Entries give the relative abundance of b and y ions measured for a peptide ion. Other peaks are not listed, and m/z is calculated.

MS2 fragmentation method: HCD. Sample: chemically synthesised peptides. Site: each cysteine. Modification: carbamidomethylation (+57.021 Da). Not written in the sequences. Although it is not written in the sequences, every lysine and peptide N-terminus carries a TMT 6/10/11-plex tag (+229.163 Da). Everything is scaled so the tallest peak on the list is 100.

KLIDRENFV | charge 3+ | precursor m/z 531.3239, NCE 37
118.086 26.05 "y1"
265.155 21.88 "y2"
294.218 40.62 "b1++"
350.760 37.50 "b2++"
407.302 34.38 "b3++"
464.815 100.00 "b4++"
607.387 6.25 "b6++"
779.368 12.50 "y6"
892.452 13.54 "y7"
1005.536 16.66 "y8"

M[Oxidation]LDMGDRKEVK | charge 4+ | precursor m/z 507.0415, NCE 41
373.253 24.00 "y5+++"
376.276 22.00 "y1"
377.206 4.00 "b1"
411.596 2.00 "y6+++"
430.603 3.00 "y7+++"
474.283 100.00 "y8+++"
475.344 16.00 "y2"
481.326 18.99 "y4++"
490.290 2.00 "b2"
512.625 6.00 "y9+++"
550.320 9.00 "y10+++"
559.377 2.00 "y5++"
604.387 10.00 "y3"
605.317 7.00 "b3"
645.401 1.00 "y7++"
710.921 2.00 "y8++"
768.434 2.00 "y9++"

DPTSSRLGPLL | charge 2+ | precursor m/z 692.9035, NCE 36
245.186 2.00 "y2"
342.239 9.00 "y3"
345.197 100.00 "b1"
399.260 4.00 "y4"
437.235 11.00 "b6++"
442.250 1.00 "b2"
493.777 1.00 "b7++"
512.344 1.00 "y5"
520.809 1.00 "y10++"
522.288 3.00 "b8++"
543.298 3.00 "b3"
570.814 2.00 "b9++"
627.356 6.00 "b10++"
630.330 3.00 "b4"
717.362 2.00 "b5"
755.477 1.00 "y7"
842.509 2.00 "y8"
943.557 1.00 "y9"
1040.610 47.00 "y10"

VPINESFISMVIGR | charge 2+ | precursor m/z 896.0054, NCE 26
175.119 3.00 "y1"
232.140 1.00 "y2"
329.239 100.00 "b1"
345.224 1.00 "y3"
539.375 2.00 "b3"
653.418 1.00 "b4"
662.365 3.00 "y6"
731.890 13.00 "y13++"
775.449 2.00 "y7"
782.461 3.00 "b5"
1009.550 4.00 "y9"
1016.561 1.00 "b7"
1129.646 2.00 "b8"
1138.593 2.00 "y10"
1252.635 3.00 "y11"
1365.719 1.00 "y12"
1446.786 1.00 "b11"
1462.772 62.99 "y13"

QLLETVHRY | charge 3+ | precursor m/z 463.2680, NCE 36
182.081 2.00 "y1"
238.124 11.00 "y3++"
287.658 2.00 "y4++"
338.182 13.00 "y2"
358.229 83.98 "b1"
471.313 100.00 "b2"
475.241 40.99 "y3"
574.310 24.00 "y4"
584.397 35.01 "b3"
675.357 35.01 "y5"
713.440 25.00 "b4"
804.400 28.00 "y6"
814.487 7.00 "b5"
917.484 4.00 "y7"

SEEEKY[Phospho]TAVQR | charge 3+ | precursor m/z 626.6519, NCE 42
175.119 100.00 "y1"
303.178 26.00 "y2"
317.202 17.00 "b1"
402.246 15.00 "y3"
446.245 26.00 "b2"
473.283 13.00 "y4"
531.298 30.00 "b5++"
574.331 10.00 "y5"
575.287 22.00 "b3"
587.813 11.00 "y7++"
652.334 5.00 "y8++"
652.812 20.00 "b6++"
703.336 29.00 "b7++"
704.330 20.00 "b4"
716.855 6.00 "y9++"
738.855 29.00 "b8++"
788.389 18.01 "b9++"
817.360 7.00 "y6"
852.418 26.00 "b10++"